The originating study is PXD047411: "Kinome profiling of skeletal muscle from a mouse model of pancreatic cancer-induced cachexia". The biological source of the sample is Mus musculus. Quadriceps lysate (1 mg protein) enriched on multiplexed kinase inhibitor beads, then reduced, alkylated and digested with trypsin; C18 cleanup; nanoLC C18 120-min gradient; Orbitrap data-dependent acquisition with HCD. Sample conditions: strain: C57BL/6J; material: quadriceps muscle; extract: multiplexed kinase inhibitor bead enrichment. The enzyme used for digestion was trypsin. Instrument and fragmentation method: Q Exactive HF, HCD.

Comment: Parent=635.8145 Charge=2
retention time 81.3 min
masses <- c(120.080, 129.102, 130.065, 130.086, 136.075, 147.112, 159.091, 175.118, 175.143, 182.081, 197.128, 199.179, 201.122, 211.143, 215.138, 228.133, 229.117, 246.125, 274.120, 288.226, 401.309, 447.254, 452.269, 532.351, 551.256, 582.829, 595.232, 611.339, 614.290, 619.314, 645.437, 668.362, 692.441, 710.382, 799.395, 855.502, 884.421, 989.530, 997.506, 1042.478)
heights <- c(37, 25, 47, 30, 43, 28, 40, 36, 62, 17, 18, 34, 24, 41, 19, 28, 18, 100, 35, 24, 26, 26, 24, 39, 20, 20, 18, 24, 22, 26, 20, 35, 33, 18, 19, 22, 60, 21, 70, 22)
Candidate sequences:
#1 C(cam)LLGNVFYER (confidence 75%)
#2 anything else (confidence 25%)
Measured neutral mass: 1269.614 Da
Labelled peaks: imm(F) at 120.080; imm(Y) at 136.075; y1 at 175.118; a2 at 246.125; b2 at 274.120; y4 at 614.290; y7 at 884.421; y8 at 997.506